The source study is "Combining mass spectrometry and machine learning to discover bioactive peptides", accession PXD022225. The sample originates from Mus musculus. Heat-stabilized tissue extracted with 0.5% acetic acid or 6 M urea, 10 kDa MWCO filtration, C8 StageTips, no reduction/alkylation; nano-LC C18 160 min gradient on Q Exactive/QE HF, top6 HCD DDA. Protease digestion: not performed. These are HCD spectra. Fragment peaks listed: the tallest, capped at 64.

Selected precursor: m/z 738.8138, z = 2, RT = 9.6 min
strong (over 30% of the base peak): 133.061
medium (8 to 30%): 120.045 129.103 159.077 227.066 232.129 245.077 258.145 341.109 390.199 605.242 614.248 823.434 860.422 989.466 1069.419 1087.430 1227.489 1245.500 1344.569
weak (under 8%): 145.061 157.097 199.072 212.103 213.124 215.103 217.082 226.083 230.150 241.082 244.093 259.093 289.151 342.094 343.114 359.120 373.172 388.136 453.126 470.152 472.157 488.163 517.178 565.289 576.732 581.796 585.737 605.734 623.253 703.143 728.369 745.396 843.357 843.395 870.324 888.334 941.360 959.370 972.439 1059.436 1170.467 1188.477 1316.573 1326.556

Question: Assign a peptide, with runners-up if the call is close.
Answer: EDNEEDRAQTGVN
Probability correct: 99%
Close rivals: nothing close

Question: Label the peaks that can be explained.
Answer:
| m/z | ion |
|---|---|
| 133.06 | y1 |
| 232.13 | y2 |
| 289.15 | y3 |
| 390.20 | y4 |
| 745.40 | y7 |
| 860.42 | y8 |
| 989.47 | y9 |
| 245.08 | b2 |
| 359.12 | b3 |
| 488.16 | b4 |
| 888.33 | b7 |
| 959.37 | b8 |
| 1087.43 | b9 |
| 1188.48 | b10 |
| 1245.50 | b11 |
| 623.25 | b11^2 |
| 1344.57 | b12 |
| 215.10 | y2-17 |
| 373.17 | y4-17 |
| 728.37 | y7-17 |
| 843.40 | y8-17 |
| 972.44 | y9-17 |
| 227.07 | b2-18 |
| 341.11 | b3-18 |
| 342.09 | b3-17 |
| 470.15 | b4-18 |
| 870.32 | b7-18 |
| 941.36 | b8-18 |
| 1069.42 | b9-18 |
| 1170.47 | b10-18 |
| 585.74 | b10-18^2 |
| 1227.49 | b11-18 |
| 614.25 | b11-18^2 |
| 1326.56 | b12-18 |
| 217.08 | a2 |
| 1059.44 | a9 |
| 1316.57 | a12 |
| 129.10 | GV-28 internal |
| 157.10 | GV internal |
| 159.08 | TG internal |
| 226.08 | NE-18 internal |
| 241.08 | EE-18 internal |
| 244.09 | NE internal |
| 258.15 | TGV internal |
| 259.09 | EE internal |